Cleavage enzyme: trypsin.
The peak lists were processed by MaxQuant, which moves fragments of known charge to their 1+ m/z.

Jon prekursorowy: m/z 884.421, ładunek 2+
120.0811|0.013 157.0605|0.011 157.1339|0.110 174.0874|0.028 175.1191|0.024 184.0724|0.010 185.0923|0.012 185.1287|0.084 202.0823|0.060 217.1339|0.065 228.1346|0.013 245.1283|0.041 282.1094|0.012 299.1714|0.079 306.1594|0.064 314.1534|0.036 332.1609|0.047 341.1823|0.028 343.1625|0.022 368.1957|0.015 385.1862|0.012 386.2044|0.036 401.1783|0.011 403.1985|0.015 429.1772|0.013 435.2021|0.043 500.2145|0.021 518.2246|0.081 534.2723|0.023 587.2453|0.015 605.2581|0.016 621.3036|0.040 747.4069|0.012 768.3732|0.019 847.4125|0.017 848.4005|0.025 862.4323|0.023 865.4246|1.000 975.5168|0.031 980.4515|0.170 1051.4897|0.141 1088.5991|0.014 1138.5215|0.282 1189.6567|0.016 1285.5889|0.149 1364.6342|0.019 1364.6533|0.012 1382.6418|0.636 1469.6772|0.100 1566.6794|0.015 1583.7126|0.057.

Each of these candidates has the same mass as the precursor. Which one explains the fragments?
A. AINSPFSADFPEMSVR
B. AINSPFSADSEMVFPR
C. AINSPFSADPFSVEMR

C; AINSPFSADPFSVEMR. For the b and y ions, the match counts are 13 for A, 12 for B and 17 for C.

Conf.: 0.99
Fragment annotation:
* 175.1191 = y1
* 306.1594 = y2
* 435.2021 = y3
* 534.2723 = y4
* 621.3036 = y5
* 768.3732 = y6
* 865.4246 = y7
* 980.4515 = y8
* 1051.4897 = y9
* 1138.5215 = y10
* 1285.5889 = y11
* 1382.6418 = y12
* 1469.6772 = y13
* 1583.7126 = y14
* 185.1287 = b2
* 299.1714 = b3
* 386.2044 = b4
* 847.4125 = y7-H2O
* 848.4005 = y7-NH3
* 1364.6342 = y12-H2O
* 1566.6794 = y14-NH3
* 368.1957 = b4-H2O
* 157.1339 = a2
* 174.0874 = int(NS-CO)
* 184.0724 = int(NS-H2O)
* 185.0923 = int(SP)
* 202.0823 = int(NS)
* 217.1339 = int(PF-CO)
* 228.1346 = int(IN)
* 245.1283 = int(PF)
* 332.1609 = int(SPF)
* 403.1985 = int(PFSA)
* 518.2246 = int(PFSAD)
* 120.0811 = immonium F